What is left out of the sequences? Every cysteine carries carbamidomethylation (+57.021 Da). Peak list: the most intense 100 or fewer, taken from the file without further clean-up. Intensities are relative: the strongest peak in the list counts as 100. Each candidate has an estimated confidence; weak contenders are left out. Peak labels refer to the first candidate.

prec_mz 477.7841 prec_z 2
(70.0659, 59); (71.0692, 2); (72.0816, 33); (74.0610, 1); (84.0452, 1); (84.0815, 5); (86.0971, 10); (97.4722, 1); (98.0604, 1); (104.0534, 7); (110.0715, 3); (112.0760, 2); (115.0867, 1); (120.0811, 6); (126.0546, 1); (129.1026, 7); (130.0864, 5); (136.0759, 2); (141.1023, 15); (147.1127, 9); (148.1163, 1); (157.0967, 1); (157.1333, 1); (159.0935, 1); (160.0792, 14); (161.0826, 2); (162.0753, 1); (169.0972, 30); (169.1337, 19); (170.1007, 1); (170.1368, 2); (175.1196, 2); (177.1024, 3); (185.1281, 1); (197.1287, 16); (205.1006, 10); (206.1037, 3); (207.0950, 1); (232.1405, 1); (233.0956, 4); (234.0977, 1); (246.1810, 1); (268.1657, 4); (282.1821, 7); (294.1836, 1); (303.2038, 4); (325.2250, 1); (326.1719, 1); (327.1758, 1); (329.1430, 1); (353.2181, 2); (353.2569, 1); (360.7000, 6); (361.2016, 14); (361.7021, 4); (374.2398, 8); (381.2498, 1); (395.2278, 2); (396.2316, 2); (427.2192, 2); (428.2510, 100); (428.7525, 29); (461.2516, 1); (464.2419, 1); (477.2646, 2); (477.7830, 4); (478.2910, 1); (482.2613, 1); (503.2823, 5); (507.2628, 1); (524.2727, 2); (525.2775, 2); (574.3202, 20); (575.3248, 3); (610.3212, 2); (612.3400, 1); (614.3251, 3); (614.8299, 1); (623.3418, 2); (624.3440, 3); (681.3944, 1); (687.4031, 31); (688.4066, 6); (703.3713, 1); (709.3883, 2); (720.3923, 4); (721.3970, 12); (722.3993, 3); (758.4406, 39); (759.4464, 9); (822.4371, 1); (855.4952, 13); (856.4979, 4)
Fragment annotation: 70.0659 (immonium P) | 71.0692 (immonium P iso1) | 72.0816 (immonium V) | 84.0452 (immonium E-H2O) | 84.0815 (immonium K-NH3) | 86.0971 (immonium L/I) | 129.1026 (y1-H2O+) | 130.0864 (y1-NH3+) | 141.1023 (int(PA-CO)) | 147.1127 (y1+) | 148.1163 (y1+ iso1) | 157.0967 (int(GV)) | 157.1333 (int(AL-CO)) | 169.0972 (int(PA)) | 169.1337 (a2+) | 170.1007 (int(PA) iso1) | 170.1368 (a2+ iso1) | 185.1281 (int(AL)) | 197.1287 (b2+) | 246.1810 (y2+) | 268.1657 (b3+) | 282.1821 (int(PAL)) | 303.2038 (y3+) | 329.1430 (int(AEAG)) | 353.2181 (int(PALA)) | 353.2569 (a4+) | 374.2398 (y4+) | 381.2498 (b4+) | 428.2510 (y9++) | 428.7525 (y9++ iso1) | 477.7830 (prec++) | 482.2613 (int(PALAE)) | 503.2823 (y5+) | 574.3202 (y6+) | 575.3248 (y6+ iso1) | 681.3944 (a8+) | 687.4031 (y7+) | 688.4066 (y7+ iso1) | 709.3883 (b8+) | 758.4406 (y8+) | 759.4464 (y8+ iso1) | 855.4952 (y9+) | 856.4979 (y9+ iso1)
Best hit: VPALAEAGVK 0.99
Formula: C43H75N11O13; Theoretical neutral mass: 953.5546 Da; Mass error: -1.0 ppm; Share of listed intensity explained: 78%; Backbone bonds with an ion: 9 of 9; Measured neutral mass: 953.554 Da; Order not fixed by the main ion series: none
Likely co-fragmented peptide: MTPVETFK (2+, m/z 476.74): 233.0956 (b2+) | 294.1836 (y2+) | 395.2278 (y3+) | 524.2727 (y4+) | 623.3418 (y5+) | 720.3923 (y6+)

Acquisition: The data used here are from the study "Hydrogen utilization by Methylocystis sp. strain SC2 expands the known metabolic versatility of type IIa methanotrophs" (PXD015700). The sample was prepared from Methylocystis hydrogenophila. Enzymatic digestion was performed using trypsin. The mass spectrometer was Q Exactive.